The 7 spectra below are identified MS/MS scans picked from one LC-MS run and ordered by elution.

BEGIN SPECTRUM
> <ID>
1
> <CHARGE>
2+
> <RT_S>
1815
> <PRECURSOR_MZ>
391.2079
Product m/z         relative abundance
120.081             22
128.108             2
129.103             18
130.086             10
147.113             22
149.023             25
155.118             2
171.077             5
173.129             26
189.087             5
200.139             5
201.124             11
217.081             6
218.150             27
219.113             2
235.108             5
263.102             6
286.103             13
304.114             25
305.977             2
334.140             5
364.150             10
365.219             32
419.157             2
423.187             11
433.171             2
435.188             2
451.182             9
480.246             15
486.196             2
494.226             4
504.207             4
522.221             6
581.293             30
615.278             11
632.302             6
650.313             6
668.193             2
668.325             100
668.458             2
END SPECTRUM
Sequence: ISTDFAK (99%)
Mass error: -0.7 ppm; Share of listed intensity explained: 84%; Taxon: Clostridioides difficile; Measured neutral mass: 780.401 Da; Order not fixed by the main ion series: none
Peak assignments:
y1: 147.113
y2: 218.150
y3: 365.219
y4: 480.246
y5: 581.293
y6: 668.325
b2: 201.124
y1-H2O: 129.103
y1-NH3: 130.086
y2-H2O: 200.139
y6-H2O: 650.313
a2: 173.129
internal ST-H2O: 171.077
internal ST: 189.087
internal TD: 217.081
internal FA: 219.113
internal DF-CO: 235.108
internal DF: 263.102
internal STD-H2O: 286.103
internal STD: 304.114
internal DFA: 334.140
internal TDF: 364.150
internal TDFA: 435.188
internal STDF: 451.182
imm(F): 120.081

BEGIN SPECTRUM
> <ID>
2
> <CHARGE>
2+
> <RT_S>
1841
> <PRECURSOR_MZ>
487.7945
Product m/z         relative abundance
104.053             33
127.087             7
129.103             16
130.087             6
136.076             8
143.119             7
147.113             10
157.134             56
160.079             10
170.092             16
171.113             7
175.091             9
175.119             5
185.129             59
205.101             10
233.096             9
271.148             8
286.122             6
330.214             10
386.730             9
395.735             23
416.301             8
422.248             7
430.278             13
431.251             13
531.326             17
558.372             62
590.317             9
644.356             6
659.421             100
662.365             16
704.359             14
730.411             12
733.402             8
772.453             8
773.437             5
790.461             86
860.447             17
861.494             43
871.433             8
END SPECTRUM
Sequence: LAMTAAIRK (99%)
Mass error: +0.2 ppm; Share of listed intensity explained: 74%; Taxon: Clostridioides difficile; Measured neutral mass: 973.574 Da; Order not fixed by the main ion series: I7-R8
Peak assignments:
y1: 147.113
y3: 416.301
y5: 558.372
y6: 659.421
y6(2+): 330.214
y7: 790.461
y7(2+): 395.735
y8: 861.494
y8(2+): 431.251
b2: 185.129
y1-H2O: 129.103
y1-NH3: 130.087
y7-H2O: 772.453
y7-NH3: 773.437
y7-H2O(2+): 386.730
y8-H2O(2+): 422.248
a2: 157.134
internal MT-CO: 205.101
internal MT: 233.096
imm(M): 104.053

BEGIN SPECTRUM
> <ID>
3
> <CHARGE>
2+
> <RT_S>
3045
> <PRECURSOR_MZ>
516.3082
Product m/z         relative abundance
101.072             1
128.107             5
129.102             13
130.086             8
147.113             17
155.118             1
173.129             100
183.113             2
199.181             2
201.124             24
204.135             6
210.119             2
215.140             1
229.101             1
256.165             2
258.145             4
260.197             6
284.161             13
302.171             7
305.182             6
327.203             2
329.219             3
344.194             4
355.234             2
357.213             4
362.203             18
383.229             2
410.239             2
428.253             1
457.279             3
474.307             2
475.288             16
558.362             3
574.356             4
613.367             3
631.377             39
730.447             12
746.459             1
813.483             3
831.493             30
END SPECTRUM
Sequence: SITVGVIGTGK (99%)
Mass error: -0.4 ppm; Share of listed intensity explained: 91%; Measured neutral mass: 1030.602 Da; Order not fixed by the main ion series: S1-I2
Peak assignments:
y1: 147.113
y2: 204.135
y3: 305.182
y4: 362.203
y5: 475.288
y6: 574.356
y7: 631.377
y8: 730.447
y9: 831.493
b2: 201.124
b3: 302.171
y1-H2O: 129.102
y1-NH3: 130.086
y4-H2O: 344.194
y5-H2O: 457.279
y7-H2O: 613.367
y8-NH3(2+): 357.213
y9-H2O: 813.483
b2-H2O: 183.113
b3-H2O: 284.161
b4-H2O: 383.229
a2: 173.129
internal IT: 215.140
internal VGV: 256.165
internal TVG: 258.145
internal GVIG: 327.203

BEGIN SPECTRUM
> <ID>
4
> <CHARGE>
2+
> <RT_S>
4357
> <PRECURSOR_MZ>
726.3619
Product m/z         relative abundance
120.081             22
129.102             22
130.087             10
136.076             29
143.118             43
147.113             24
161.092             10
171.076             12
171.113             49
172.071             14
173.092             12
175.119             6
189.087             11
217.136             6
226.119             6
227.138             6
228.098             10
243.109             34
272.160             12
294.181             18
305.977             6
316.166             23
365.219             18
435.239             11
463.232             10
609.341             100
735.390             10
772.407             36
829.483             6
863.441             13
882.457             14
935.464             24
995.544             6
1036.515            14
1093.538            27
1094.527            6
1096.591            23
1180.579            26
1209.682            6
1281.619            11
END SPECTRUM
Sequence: VATSGTYYPFAFK (99%)
Mass error: -2.8 ppm; Share of listed intensity explained: 76%; Taxon: Clostridioides difficile; Measured neutral mass: 1450.709 Da; Order not fixed by the main ion series: V1-A2, P9-F10
Peak assignments:
y1: 147.113
y2: 294.181
y3: 365.219
y5: 609.341
y6: 772.407
y7: 935.464
y8: 1036.515
y9: 1093.538
y10: 1180.579
y11: 1281.619
b2: 171.113
b3: 272.160
y1-H2O: 129.102
y1-NH3: 130.087
a2: 143.118
internal TS-CO: 161.092
internal TS-H2O: 171.076
internal AT: 173.092
internal TS: 189.087
internal PFA: 316.166
internal PFAF: 463.232
imm(F): 120.081
imm(Y): 136.076

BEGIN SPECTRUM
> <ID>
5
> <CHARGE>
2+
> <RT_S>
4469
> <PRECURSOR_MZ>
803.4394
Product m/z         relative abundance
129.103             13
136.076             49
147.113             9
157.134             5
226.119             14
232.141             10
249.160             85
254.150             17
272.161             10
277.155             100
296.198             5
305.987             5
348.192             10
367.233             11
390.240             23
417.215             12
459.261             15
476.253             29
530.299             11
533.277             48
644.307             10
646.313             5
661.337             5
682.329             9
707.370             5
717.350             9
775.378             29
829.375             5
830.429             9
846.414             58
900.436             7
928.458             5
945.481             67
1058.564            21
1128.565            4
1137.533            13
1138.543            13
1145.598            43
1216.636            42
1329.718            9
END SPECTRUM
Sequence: LYIASIVANQGPTMK (99%)
Mass error: +2.9 ppm; Share of listed intensity explained: 82%; Taxon: Clostridioides difficile; Measured neutral mass: 1604.864 Da; Order not fixed by the main ion series: L1-Y2, P12-M14
Peak assignments:
y1: 147.113
y4: 476.253
y5: 533.277
y6: 661.337
y7: 775.378
y8: 846.414
y9: 945.481
y10: 1058.564
y11: 1145.598
y12: 1216.636
y13: 1329.718
b2: 277.155
b3: 390.240
y1-H2O: 129.103
y6-NH3: 644.307
y9-NH3: 928.458
y11-NH3: 1128.565
b5-H2O: 530.299
a2: 249.160
internal IAS-H2O: 254.150
internal IAS: 272.161
internal YIA: 348.192
imm(Y): 136.076

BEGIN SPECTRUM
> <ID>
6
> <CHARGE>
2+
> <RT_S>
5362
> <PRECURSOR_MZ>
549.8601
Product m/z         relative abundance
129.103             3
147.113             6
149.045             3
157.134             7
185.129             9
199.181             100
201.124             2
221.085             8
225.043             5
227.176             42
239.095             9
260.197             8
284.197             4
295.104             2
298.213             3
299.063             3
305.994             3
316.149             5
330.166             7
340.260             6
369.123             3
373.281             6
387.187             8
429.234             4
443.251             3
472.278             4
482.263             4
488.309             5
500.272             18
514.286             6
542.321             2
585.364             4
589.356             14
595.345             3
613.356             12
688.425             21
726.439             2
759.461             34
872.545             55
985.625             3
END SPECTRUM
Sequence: LILAVTDIIK (99%)
Mass error: -0.3 ppm; Share of listed intensity explained: 80%; Taxon: Clostridioides difficile; Measured neutral mass: 1097.706 Da; Order not fixed by the main ion series: none
Peak assignments:
y1: 147.113
y2: 260.197
y3: 373.281
y4: 488.309
y5: 589.356
y6: 688.425
y7: 759.461
y8: 872.545
y9: 985.625
b2: 227.176
b3: 340.260
b7: 726.439
y1-H2O: 129.103
a2: 199.181
internal LA-CO: 157.134
internal LA: 185.129
internal VT: 201.124
internal LAV: 284.197
internal ILA: 298.213
internal VTD: 316.149
internal TDI: 330.166
internal AVTD: 387.187
internal VTDI: 429.234
internal TDII: 443.251

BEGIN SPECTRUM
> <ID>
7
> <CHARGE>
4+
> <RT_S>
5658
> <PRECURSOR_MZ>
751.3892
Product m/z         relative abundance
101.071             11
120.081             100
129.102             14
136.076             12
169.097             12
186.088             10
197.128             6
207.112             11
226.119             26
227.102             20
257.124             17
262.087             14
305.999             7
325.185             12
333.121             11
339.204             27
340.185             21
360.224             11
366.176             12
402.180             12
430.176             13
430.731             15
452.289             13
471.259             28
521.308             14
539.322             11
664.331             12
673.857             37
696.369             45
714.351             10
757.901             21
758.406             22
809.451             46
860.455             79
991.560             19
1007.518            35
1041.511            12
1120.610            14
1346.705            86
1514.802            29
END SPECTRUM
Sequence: LTQQPQIISFAGGM(+15.99)PAPELFPVEEMKK (90%)
Mass error: -0.5 ppm; Share of listed intensity explained: 89%; Taxon: Clostridioides difficile; Measured neutral mass: 3001.528 Da; Order not fixed by the main ion series: L1-Q4, P5-Q6, I8-M14, P15-A16, P17-E18, P21-V22, E23-K27
Peak assignments:
y5: 664.331
y7: 860.455
y7(2+): 430.731
y8: 1007.518
y9: 1120.610
y11: 1346.705
y11(2+): 673.857
y13: 1514.802
y13(2+): 757.901
b4: 471.259
b6: 696.369
b7: 809.451
y1-H2O: 129.102
b2-H2O: 197.128
b3-H2O: 325.185
b9-H2O: 991.560
internal PA: 169.097
internal AGG: 186.088
internal QP: 226.119
internal PE: 227.102
internal QQ: 257.124
internal GGM(+15.99): 262.087
internal AGGM(+15.99): 333.121
internal PQI: 339.204
internal PEL: 340.185
internal PQII: 452.289
internal PQIIS: 539.322
internal PVEEMK: 714.351
imm(Q): 101.071
imm(F): 120.081
y13(2+) 13C: 758.406

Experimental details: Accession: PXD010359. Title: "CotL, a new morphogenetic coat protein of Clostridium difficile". The sample analysed here came from Clostridioides difficile 630. The sample: strain: 630; material: spores; extract: total spore proteins, urea 8 M. Peptides were produced with trypsin as the protease. Fragmentation by HCD; spectra measured on Q Exactive HF.